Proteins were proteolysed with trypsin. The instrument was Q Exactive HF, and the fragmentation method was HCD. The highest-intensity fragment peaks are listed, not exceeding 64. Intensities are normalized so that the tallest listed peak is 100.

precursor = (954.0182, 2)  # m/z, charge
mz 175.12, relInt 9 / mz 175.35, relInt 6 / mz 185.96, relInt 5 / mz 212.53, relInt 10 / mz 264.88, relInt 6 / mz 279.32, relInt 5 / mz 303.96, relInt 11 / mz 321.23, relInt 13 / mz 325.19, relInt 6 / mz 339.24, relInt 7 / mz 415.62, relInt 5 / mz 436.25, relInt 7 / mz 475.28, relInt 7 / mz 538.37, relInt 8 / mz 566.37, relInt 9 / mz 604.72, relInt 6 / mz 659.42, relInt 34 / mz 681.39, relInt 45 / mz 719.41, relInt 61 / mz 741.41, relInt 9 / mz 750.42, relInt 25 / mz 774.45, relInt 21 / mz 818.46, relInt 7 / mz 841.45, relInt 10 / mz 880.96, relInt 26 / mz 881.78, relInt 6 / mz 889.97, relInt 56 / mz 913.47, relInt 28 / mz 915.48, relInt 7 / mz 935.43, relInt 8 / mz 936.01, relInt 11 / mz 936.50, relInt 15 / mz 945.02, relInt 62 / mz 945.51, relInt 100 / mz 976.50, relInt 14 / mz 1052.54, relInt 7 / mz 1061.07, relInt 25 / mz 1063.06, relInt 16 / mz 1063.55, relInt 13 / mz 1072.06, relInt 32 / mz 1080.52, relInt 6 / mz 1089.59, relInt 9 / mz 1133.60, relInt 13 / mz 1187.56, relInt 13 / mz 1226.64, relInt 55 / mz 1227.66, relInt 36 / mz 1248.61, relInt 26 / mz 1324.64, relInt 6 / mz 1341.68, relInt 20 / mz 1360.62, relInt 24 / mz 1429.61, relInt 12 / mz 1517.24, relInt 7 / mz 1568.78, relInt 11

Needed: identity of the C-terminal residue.
Lysine (K).

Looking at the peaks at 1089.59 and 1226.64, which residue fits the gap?
Gap 137.05: histidine (H), residue mass 137.06.

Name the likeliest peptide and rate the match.
- KPLNIDHLSDDKLRDK (confident)

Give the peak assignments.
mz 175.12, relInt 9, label none / mz 175.35, relInt 6, label none / mz 185.96, relInt 5, label none / mz 212.53, relInt 10, label none / mz 264.88, relInt 6, label none / mz 279.32, relInt 5, label none / mz 303.96, relInt 11, label none / mz 321.23, relInt 13, label b3-H2O / mz 325.19, relInt 6, label internal PLN / mz 339.24, relInt 7, label b3 / mz 415.62, relInt 5, label none / mz 436.25, relInt 7, label b4-NH3 / mz 475.28, relInt 7, label none / mz 538.37, relInt 8, label a5 / mz 566.37, relInt 9, label b5 / mz 604.72, relInt 6, label none / mz 659.42, relInt 34, label y5 / mz 681.39, relInt 45, label b6 / mz 719.41, relInt 61, label none / mz 741.41, relInt 9, label none / mz 750.42, relInt 25, label none / mz 774.45, relInt 21, label y6 / mz 818.46, relInt 7, label b7 / mz 841.45, relInt 10, label y14(2+) / mz 880.96, relInt 26, label b15(2+) / mz 881.78, relInt 6, label none / mz 889.97, relInt 56, label y15(2+) / mz 913.47, relInt 28, label none / mz 915.48, relInt 7, label none / mz 935.43, relInt 8, label none / mz 936.01, relInt 11, label none / mz 936.50, relInt 15, label none / mz 945.02, relInt 62, label p-H2O(2+) / mz 945.51, relInt 100, label p-NH3(2+) / mz 976.50, relInt 14, label y8 / mz 1052.54, relInt 7, label none / mz 1061.07, relInt 25, label none / mz 1063.06, relInt 16, label none / mz 1063.55, relInt 13, label none / mz 1072.06, relInt 32, label none / mz 1080.52, relInt 6, label none / mz 1089.59, relInt 9, label y9 / mz 1133.60, relInt 13, label b10 / mz 1187.56, relInt 13, label none / mz 1226.64, relInt 55, label y10 / mz 1227.66, relInt 36, label none / mz 1248.61, relInt 26, label b11 / mz 1324.64, relInt 6, label y11-NH3 / mz 1341.68, relInt 20, label y11 / mz 1360.62, relInt 24, label none / mz 1429.61, relInt 12, label none / mz 1517.24, relInt 7, label none / mz 1568.78, relInt 11, label y13